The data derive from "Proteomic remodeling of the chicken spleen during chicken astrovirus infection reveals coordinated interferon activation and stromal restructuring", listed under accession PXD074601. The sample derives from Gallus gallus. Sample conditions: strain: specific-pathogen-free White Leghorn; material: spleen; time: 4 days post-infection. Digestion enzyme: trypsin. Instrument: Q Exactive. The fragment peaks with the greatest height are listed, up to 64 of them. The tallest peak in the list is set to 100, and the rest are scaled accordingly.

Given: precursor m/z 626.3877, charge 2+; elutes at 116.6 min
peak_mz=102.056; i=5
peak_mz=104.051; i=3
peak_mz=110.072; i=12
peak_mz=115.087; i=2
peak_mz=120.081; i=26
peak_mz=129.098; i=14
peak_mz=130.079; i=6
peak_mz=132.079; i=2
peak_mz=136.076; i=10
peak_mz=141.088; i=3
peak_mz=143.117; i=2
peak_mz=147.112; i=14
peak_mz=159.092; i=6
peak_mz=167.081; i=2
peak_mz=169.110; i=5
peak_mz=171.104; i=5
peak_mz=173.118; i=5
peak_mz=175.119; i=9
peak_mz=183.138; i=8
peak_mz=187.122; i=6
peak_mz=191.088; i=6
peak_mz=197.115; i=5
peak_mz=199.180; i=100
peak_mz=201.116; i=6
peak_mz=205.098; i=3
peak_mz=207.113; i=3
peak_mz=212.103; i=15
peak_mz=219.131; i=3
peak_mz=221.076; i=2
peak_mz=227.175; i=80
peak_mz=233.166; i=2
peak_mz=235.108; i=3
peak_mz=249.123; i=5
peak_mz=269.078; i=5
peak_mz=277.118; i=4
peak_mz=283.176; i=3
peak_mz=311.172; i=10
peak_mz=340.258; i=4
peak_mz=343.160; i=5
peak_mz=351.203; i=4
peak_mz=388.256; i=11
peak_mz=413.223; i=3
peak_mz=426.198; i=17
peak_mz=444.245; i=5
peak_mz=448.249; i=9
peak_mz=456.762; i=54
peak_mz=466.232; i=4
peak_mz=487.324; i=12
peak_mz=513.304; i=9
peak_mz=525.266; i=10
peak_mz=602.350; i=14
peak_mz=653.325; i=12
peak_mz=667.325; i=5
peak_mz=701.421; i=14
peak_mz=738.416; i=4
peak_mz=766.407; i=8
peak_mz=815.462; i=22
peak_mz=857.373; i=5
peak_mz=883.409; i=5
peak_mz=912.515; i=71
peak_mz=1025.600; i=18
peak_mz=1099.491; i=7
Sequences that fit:
  LILPNVDVQLK 99%
PTMs: none; Elemental formula: C58H102N14O16; Theoretical neutral mass: 1250.7598 Da; Mass error: +0.8 ppm; Share of listed intensity explained: 68%; Bond coverage: 8 of 10; Precursor neutral mass: 1250.761 Da
Fragment assignments:
147.112 y_1 +K
388.256 y_3 +QL
487.324 y_4 +V
602.350 y_5 +D
701.421 y_6 +V
815.462 y_7 +N
912.515 y_8 +P
456.762 y_8(2+)
1025.600 y_9 +L
513.304 y_9(2+)
227.175 b_2 +LI
340.258 b_3 +L
448.249 y_8-NH3(2+)
199.180 a_2
212.103 internal-PN
311.172 internal-PNV
343.160 internal-DVQ
426.198 internal-PNVD
525.266 internal-PNVDV
653.325 internal-PNVDVQ